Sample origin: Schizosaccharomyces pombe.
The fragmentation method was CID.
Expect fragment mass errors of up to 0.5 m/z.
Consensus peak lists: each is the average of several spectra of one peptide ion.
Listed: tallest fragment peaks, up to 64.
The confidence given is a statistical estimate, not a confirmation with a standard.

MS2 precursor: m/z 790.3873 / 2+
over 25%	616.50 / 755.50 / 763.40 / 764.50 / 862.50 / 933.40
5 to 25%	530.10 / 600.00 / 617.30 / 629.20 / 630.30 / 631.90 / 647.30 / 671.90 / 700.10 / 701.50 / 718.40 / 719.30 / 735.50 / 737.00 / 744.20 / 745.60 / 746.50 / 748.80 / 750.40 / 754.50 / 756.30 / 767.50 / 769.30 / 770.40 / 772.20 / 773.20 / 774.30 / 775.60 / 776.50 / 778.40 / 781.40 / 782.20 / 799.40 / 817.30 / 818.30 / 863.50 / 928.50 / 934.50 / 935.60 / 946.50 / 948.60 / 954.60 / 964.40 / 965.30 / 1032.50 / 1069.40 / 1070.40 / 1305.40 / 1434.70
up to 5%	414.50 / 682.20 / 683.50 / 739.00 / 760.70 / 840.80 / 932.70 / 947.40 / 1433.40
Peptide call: EESSDVAVFPC(cam)VLK
Conf.: very likely
PTMs: carbamidomethylation on C11
Intensity explained: 52%
Bond coverage: 5 of 13
Source protein: Eukaryotic translation initiation factor 5B (SPAC56F8.03, Q10251)
Position in protein: 935-948
Organism: Schizosaccharomyces pombe
Residues whose order the peaks leave open: E1-D5, P10-K14
Peak labels:
- 530.10: b5-H2O
- 616.50: y5
- 629.20: b6-H2O
- 630.30: b6-H2O isotope
- 647.30: b6
- 718.40: b7
- 763.40: y6
- 764.50: y6 isotope
- 781.40: precursor-H2O++
- 799.40: b8-H2O
- 817.30: b8
- 818.30: b8 isotope
- 862.50: y7
- 863.50: y7 isotope
- 933.40: y8
- 934.50: y8 isotope
- 946.50: b9-H2O
- 964.40: b9
- 965.30: b9 isotope
- 1032.50: y9